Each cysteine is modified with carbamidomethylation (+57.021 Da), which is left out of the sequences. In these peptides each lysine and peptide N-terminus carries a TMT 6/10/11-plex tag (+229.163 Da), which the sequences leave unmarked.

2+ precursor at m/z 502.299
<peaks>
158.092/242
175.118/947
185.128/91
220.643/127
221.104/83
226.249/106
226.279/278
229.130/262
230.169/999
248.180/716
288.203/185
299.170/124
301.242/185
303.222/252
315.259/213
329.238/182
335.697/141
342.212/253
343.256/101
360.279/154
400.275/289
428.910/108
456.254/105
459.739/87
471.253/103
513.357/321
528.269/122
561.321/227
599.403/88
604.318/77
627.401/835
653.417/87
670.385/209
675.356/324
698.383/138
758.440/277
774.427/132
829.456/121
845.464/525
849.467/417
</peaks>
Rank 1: VALNMAR
Confidence in the match: almost certain, 99%
PTMs: only the fixed ones | Chemical formula: C40[13C]4H79N12[15N]O11S | Monoisotopic mass: 1002.5847 Da | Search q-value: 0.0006 | Protein match: Lymphokine-activated killer T-cell-originated protein kinase (PBK, Q96KB5) | Organism: Homo sapiens | Order taken from the database: none
Peak annotations: whole tag = 230.17, y1 = 175.12, b4 = 627.40, y6 = 675.36, b3 = 513.36, b2 = 400.28, b5 = 758.44, y2-17 = 229.13, y1-17 = 158.09, a1 = 301.24, b1 = 329.24, int ALN = 299.17, a4 = 599.40, y5 = 604.32

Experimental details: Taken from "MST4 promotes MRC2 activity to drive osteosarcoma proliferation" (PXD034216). Sample origin: Homo sapiens. Protein digestion was performed with trypsin. The mass spectrometer used was Orbitrap Fusion, with HCD as the fragmentation method.